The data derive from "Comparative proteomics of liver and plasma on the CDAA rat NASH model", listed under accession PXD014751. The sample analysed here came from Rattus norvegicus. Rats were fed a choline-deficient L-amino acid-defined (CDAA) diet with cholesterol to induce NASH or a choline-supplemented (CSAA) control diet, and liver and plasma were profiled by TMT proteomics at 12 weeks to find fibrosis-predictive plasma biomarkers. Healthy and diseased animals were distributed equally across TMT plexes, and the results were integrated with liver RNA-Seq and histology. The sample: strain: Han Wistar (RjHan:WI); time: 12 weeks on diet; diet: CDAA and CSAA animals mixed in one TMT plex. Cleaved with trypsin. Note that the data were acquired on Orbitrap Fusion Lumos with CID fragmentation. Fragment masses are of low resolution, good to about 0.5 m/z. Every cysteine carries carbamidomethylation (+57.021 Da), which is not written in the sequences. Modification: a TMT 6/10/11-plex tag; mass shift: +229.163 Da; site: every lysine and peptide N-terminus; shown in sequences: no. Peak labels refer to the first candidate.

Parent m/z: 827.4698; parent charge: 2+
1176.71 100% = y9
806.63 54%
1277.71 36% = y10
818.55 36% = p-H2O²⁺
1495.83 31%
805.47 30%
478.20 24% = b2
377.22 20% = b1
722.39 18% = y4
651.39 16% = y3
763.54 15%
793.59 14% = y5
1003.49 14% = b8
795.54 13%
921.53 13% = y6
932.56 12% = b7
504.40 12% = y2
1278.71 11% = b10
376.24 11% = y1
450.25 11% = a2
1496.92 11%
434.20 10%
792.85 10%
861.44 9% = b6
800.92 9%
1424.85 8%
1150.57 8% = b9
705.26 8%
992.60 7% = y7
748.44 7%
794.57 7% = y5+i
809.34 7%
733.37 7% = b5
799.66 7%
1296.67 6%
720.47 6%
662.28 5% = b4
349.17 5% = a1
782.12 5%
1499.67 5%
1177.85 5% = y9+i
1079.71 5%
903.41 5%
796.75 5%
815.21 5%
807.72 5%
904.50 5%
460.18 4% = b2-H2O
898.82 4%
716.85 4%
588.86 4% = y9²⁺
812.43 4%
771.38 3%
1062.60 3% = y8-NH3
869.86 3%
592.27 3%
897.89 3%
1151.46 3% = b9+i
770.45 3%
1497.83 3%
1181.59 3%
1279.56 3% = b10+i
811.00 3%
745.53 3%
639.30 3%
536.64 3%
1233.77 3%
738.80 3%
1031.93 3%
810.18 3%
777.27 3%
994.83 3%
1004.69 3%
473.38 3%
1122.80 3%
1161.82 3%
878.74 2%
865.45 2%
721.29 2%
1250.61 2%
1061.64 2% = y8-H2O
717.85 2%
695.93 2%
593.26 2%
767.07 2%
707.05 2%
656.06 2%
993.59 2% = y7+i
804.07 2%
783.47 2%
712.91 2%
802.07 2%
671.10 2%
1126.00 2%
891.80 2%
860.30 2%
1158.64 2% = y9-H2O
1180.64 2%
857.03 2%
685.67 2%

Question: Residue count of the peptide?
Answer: 11 residues long.

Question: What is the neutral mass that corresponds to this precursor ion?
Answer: Result 1652.925 Da; calc: (m/z − 1.00728) × 2.

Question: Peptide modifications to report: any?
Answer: Modifications to report: none.

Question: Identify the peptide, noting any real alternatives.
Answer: FTPSAQAAFQK
Certainty: 99%

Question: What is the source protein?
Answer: Globin a1 (Hbb-b1, Q62669), residues 123 to 133; it is shared, with other genes numbering 4.

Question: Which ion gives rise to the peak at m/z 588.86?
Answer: The ion y9²⁺ gives the peak at m/z 588.86; it corresponds to the last 9 residues (PSAQAAFQK), charge 2+.

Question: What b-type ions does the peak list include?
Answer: b1, b2, b4, b5, b6, b7, b8, b9 and b10.